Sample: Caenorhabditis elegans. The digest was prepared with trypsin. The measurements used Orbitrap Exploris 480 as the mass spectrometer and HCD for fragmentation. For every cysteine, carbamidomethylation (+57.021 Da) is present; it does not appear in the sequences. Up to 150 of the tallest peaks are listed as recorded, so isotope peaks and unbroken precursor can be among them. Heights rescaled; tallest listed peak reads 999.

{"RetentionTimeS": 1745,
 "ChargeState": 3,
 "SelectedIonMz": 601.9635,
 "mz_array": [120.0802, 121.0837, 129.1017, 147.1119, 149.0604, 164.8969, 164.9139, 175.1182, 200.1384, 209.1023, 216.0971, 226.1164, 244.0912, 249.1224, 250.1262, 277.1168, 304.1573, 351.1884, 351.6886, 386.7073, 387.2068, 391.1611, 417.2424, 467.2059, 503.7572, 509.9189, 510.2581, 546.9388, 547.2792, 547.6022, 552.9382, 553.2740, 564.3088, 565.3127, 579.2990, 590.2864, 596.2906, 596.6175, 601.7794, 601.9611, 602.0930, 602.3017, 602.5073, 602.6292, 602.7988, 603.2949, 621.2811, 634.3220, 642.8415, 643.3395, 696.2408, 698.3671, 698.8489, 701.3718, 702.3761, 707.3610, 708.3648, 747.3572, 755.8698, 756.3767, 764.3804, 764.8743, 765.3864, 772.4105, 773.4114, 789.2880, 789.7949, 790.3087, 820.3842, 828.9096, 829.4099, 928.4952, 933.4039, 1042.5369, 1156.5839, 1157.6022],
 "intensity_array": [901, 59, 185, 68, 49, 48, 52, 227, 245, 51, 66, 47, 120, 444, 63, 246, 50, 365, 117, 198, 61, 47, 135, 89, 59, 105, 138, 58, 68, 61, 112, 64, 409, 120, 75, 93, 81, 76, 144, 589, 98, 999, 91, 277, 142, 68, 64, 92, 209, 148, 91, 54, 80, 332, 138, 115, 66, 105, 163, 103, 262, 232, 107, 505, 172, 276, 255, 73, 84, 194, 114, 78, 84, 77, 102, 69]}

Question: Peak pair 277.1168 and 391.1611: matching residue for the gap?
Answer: Gap 114.0443: asparagine (N), residue mass 114.0429.

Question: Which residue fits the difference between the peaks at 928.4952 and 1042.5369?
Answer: The spacing of 114.0417 matches asparagine (N), whose residue mass is 114.0429.

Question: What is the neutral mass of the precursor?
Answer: First m/z − 1.00728, then × 3: 1802.869 Da.

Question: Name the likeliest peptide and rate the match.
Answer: FENEKNNGVAHFLER, probability 99%

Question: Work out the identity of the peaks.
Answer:
  120.0802 immonium F
  121.0837 immonium F M+1
  175.1182 y1
  209.1023 internal-AH
  216.0971 internal-EN-CO
  244.0912 internal-EN
  249.1224 a2
  250.1262 a2 M+1
  277.1168 b2
  304.1573 y2
  351.1884 y5^2
  351.6886 y5^2 M+1
  386.7073 y6^2
  387.2068 y6^2 M+1
  391.1611 b3
  417.2424 y3
  467.2059 b8^2
  547.2792 y4-NH3
  552.9382 y14^3
  553.2740 y14^3 M+1
  564.3088 y4
  565.3127 y4 M+1
  596.2906 p-NH3^3
  601.9611 p^3
  634.3220 y11-NH3^2
  642.8415 y11^2
  643.3395 y11^2 M+1
  698.3671 y12-H2O^2
  698.8489 y12-NH3^2
  701.3718 y5
  702.3761 y5 M+1
  707.3610 y12^2
  755.8698 y13-NH3^2
  756.3767 y13-NH3^2 M+1
  764.3804 y13^2
  772.4105 y6
  773.4114 y6 M+1
  820.3842 y14-NH3^2
  828.9096 y14^2
  829.4099 y14^2 M+1
  928.4952 y8
  933.4039 b8
  1042.5369 y9
  1156.5839 y10